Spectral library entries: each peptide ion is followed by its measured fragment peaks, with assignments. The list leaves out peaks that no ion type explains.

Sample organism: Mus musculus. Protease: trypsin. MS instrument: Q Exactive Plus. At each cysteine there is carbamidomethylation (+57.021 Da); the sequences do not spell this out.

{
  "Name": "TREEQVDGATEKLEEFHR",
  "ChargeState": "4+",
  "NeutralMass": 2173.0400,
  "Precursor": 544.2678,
  "peak_list": [[158.09, 12, "y1-NH3"], [175.12, 60, "y1"], [244.09, 9, "internal DGA"], [312.18, 10, "y2"], [322.65, 11, "b5^2"], [387.19, 10, "b3"], [459.24, 12, "y3"], [479.76, 7, "y7^2"], [488.25, 9, "a4"], [516.24, 41, "b4"], [535.27, 8, "y8-H2O^2"], [588.29, 21, "y4"], [594.80, 16, "y9^2"], [616.30, 9, "a5"], [644.30, 100, "b5"], [658.83, 31, "y11^2"], [707.34, 16, "y12-H2O^2"], [715.38, 12, "a6"], [716.35, 44, "y12^2"], [717.33, 44, "y5"], [743.36, 12, "b6"], [765.88, 6, "y13^2"], [830.41, 48, "y6"], [958.51, 22, "y7"], [1087.55, 8, "y8"]]
}
Estimated probability: 99%